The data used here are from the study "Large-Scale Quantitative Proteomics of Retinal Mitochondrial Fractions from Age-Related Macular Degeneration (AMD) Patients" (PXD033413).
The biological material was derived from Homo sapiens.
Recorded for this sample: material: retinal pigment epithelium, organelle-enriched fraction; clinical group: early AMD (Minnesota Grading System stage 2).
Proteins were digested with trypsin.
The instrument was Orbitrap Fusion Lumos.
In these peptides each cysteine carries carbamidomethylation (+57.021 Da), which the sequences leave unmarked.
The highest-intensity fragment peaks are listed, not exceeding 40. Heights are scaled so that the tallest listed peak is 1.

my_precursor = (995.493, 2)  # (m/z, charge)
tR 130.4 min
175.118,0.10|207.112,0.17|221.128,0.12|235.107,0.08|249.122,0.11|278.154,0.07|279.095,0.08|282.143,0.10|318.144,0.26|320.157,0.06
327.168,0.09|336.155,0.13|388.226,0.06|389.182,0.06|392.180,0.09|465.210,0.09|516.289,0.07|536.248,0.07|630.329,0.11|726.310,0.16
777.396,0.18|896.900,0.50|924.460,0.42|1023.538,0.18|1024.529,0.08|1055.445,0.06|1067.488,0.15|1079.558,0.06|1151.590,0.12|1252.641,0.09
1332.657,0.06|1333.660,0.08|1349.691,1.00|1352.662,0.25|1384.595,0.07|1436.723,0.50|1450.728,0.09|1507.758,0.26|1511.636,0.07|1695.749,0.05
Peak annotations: y1 at 175.118, y3 at 388.226, y5 at 516.289, y6 at 630.329, y7 at 777.396, y8 at 924.460, y9 at 1023.538, y10 at 1151.590, y11 at 1252.641, y12 at 1349.691, y13 at 1436.723, y14 at 1507.758, b2 at 235.107, b3 at 336.155, y12-NH3 at 1332.657, b3-H2O at 318.144, b4-H2O at 465.210, b5-H2O at 536.248, a2 at 207.112, internal FT-CO at 221.128, internal FT at 249.122, internal TFA at 320.157, internal PTQ at 327.168, y12-NH3 isotope at 1333.660
Peptide: SFTFASPTQVFFNGANVR
Reliability: 99%
Modified residues: none; Chemical formula: C92H132N24O26; Calculated mass: 1988.9745 Da; Intensity explained: 70%; Bond coverage: 14 of 17; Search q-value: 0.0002; Protein's organism: Homo sapiens; Measured neutral mass: 1988.971 Da